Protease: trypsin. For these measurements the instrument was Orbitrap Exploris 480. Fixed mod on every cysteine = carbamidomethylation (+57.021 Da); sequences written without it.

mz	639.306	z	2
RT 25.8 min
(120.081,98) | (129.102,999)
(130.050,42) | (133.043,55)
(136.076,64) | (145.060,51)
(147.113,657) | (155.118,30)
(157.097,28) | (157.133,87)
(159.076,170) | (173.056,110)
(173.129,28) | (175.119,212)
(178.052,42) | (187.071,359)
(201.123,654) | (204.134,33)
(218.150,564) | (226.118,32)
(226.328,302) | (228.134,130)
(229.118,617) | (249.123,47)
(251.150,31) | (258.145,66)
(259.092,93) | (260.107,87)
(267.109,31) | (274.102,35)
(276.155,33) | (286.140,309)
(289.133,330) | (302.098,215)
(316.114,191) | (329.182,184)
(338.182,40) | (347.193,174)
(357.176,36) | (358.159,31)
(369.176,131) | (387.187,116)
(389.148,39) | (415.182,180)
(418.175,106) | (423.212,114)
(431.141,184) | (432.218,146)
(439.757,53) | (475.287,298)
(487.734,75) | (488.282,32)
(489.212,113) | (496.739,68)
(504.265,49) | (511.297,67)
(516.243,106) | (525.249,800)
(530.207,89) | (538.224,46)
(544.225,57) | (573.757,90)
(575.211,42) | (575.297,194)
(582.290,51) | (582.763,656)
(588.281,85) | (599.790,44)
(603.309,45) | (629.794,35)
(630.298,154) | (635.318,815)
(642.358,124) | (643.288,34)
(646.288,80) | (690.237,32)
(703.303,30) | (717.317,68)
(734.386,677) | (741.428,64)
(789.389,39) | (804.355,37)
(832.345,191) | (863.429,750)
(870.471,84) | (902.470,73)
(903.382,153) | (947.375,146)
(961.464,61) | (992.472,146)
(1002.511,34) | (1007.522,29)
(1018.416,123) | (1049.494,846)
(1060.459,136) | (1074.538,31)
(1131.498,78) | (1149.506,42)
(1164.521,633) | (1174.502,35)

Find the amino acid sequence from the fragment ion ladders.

The precursor m/z of 639.306 at charge 2+ translates to a neutral mass of 1276.597 Da.

Starting from water plus a proton (19.018), the y series reads from the C-terminus:
y1 147.113: +128.095 = K
y2 218.150: +71.037 = A
y3 347.193: +129.043 = E
y4 475.287: +128.094 = K
y5 635.318: +160.031 = C(+57.02)
y6 734.386: +99.068 = V
y7 863.429: +129.043 = E
y8 992.472: +129.043 = E
y9 1049.494: +57.022 = G
y10 1164.521: +115.027 = D
From the final y ion to the whole peptide (MH+): 113.08 = L/I

b ions in order from the N-terminus, measured from a proton (1.007):
b2 229.118: +228.111 = a gap that could be D + L/I, or E + V, or M + P
b3 286.140: +57.022 = G
b4 415.182: +129.042 = E
b5 544.225: +129.043 = E
b6 643.288: +99.063 = V
b 1060.459: +417.171 = unidentified residues
b 1131.498: +71.039 = A
The last b ion falls 128.10 short of MH+ minus water, which corresponds to K

LDGEEVCKEAK is the matched peptide, and its calculated mass is 1276.597 Da. The mass differences alone cannot distinguish L from I.

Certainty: near certain
What each peak is: y1-H2O+ (129.102) | Imm-C(cam) (133.043) | internal DG-CO (145.060) | y1+ (147.113) | internal GE-CO (159.076) | internal DG (173.056) | internal GE (187.071) | a2+ (201.123) | y2+ (218.150) | b2+ (229.118) | a3+ (258.145) | internal EE (259.092) | internal VC (260.107) | b3+ (286.140) | internal CK (289.133) | internal DGE (302.098) | internal GEE (316.114) | y3-H2O+ (329.182) | y3+ (347.193) | internal EEV (358.159) | a4+ (387.187) | internal EVC (389.148) | b4+ (415.182) | internal CKE (418.175) | y7-H2O++ (423.212) | internal DGEE (431.141) | y7++ (432.218) | y4+ (475.287) | y8-H2O++ (487.734) | internal CKEA (489.212) | y8++ (496.739) | y9-H2O++ (516.243) | y9++ (525.249) | b5+ (544.225) | y10-H2O++ (573.757) | y10++ (582.763) | precursor-H2O++ (630.298) | y5+ (635.318) | b6+ (643.288) | y6+ (734.386) | y7+ (863.429) | y8+ (992.472) | y9+ (1049.494) | b9+ (1060.459) | b10+ (1131.498) | y10+ (1164.521)